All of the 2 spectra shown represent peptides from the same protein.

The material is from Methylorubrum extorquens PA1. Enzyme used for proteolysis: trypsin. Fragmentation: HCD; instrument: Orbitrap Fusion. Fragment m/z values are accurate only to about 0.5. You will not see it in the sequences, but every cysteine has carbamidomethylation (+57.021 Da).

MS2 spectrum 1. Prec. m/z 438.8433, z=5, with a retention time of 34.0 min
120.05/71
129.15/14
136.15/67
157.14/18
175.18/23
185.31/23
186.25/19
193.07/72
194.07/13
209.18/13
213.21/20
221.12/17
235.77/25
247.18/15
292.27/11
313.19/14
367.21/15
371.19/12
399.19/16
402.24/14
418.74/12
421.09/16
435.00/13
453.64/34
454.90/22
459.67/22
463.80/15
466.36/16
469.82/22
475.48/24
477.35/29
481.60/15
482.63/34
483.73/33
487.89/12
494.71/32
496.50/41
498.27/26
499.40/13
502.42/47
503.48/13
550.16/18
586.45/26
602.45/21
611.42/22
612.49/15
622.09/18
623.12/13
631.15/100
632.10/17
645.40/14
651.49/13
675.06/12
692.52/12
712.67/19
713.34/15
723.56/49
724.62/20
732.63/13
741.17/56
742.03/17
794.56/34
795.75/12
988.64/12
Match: GKNVVIVGYGSQGHAHALNLR (near certain, 99%)
Identified fragments: 136.15 is Y immonium, 157.14 is y_1-18, 175.18 is y_1, 402.24 is y_3, 586.45 is y_5, 611.42 is b_6, 631.15 is y_12^2+ or y_18^3+, 692.52 is b_7-18, 712.67 is y_13^2+, 723.56 is y_6, 724.62 is y_6 M+1, 741.17 is y_14^2+, 794.56 is y_7, 795.75 is y_7 M+1, 988.64 is y_9

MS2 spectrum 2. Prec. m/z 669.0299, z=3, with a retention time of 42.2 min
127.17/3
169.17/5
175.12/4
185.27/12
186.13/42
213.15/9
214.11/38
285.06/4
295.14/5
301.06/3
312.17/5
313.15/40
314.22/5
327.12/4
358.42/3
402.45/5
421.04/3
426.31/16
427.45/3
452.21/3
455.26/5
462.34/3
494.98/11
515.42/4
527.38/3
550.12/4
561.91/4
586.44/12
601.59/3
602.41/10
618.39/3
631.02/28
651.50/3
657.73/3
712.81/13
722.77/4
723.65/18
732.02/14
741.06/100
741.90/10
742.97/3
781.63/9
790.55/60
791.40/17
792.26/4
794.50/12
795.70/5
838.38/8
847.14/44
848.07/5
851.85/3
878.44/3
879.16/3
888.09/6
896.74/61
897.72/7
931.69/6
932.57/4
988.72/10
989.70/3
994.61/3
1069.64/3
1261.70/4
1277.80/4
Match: NVVIVGYGSQGHAHALNLR (near certain, 99%)
Identified fragments: 175.12 is y_1, 186.13 is a_2, 214.11 is b_2, 295.14 is b_3-18, 313.15 is b_3, 402.45 is y_3, 426.31 is b_4, 427.45 is b_4 M+1, 494.98 is y_9^2+, 515.42 is y_4, 586.44 is y_5, 602.41 is y_11^2+, 631.02 is y_12^2+, 712.81 is y_13^2+, 723.65 is y_6, 732.02 is y_14-18^2+, 741.06 is y_14^2+, 781.63 is y_15-18^2+, 790.55 is y_15^2+, 794.50 is y_7, 795.70 is y_7 M+1, 838.38 is y_16-18^2+ or y_16-17^2+, 847.14 is y_16^2+, 896.74 is y_17^2+, 931.69 is y_8, 932.57 is y_8 M+1, 988.72 is y_9, 989.70 is y_9 M+1

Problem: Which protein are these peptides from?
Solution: Ketol-acid reductoisomerase (NADP(+)) (ilvC, A9VZF3).

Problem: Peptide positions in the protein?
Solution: GKNVVIVGYGSQGHAHALNLR (16-36), NVVIVGYGSQGHAHALNLR (18-36).

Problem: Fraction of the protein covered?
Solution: Coverage 6% (21/339 residues).